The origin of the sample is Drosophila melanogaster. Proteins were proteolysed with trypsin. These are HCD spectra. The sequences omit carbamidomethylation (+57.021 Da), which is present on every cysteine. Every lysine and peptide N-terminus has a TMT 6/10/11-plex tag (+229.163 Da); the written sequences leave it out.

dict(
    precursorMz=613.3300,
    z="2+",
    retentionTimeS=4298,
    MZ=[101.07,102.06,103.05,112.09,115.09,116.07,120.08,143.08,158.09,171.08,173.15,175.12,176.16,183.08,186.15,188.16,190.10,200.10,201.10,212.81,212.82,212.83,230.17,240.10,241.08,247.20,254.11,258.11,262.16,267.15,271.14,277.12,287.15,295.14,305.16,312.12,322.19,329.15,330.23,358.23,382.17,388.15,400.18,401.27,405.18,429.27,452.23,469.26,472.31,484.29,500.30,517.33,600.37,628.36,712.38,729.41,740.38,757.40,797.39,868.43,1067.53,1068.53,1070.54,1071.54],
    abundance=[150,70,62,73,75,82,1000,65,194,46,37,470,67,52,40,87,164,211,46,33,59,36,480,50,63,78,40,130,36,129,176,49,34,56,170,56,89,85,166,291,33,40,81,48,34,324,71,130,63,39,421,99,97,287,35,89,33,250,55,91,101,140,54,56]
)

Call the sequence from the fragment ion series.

Precursor neutral mass is 1224.645 Da (m/z 613.3300, charge state 2+).

y ladder (C-terminus first), start = water + proton (19.018):
y1 175.12: +156.10 = R
y2 322.19: +147.07 = F
y3 469.26: +147.07 = F
y? 797.39: +328.13 = residues not identified by this step
y? 868.43: +71.04 = A
From the last y ion up to MH+: 357.22 = Q with the terminal +229.16

Start at 1.007 (a proton) and follow the b series from the N-terminus:
b1 358.23: +357.22 = Q with the terminal +229.16
b2 429.27: +71.04 = A
b3 500.30: +71.03 = A
b4 628.36: +128.06 = Q
b5 757.40: +129.04 = E
MH+ minus water minus the last b ion: 450.24 = residues not identified by this step

This spectrum was matched to QAAQEFFR, which has a computed mass of 1224.645 Da.

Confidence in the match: almost certain
Ion assignments: 101.07 -> imm Q, 102.06 -> imm E, 112.09 -> imm R-NH3, 115.09 -> int. AA-CO, 120.08 -> imm F, 143.08 -> int. AA, 158.09 -> y1-NH3, 175.12 -> y1, 200.10 -> int. AQ, 230.17 -> cleaved tag, 240.10 -> int. QE-H2O, 258.11 -> int. QE, 267.15 -> int. FF-CO, 271.14 -> int. AAQ, 277.12 -> int. EF, 295.14 -> int. FF, 305.16 -> y2-NH3, 322.19 -> y2, 329.15 -> int. AQE, 330.23 -> a1, 358.23 -> b1, 400.18 -> int. AAQE, 401.27 -> a2, 405.18 -> int. QEF, 429.27 -> b2, 452.23 -> y3-NH3, 469.26 -> y3, 472.31 -> a3, 500.30 -> b3, 600.37 -> a4, 628.36 -> b4, 729.41 -> a5, 740.38 -> b5-NH3, 757.40 -> b5, 797.39 -> y6, 868.43 -> y7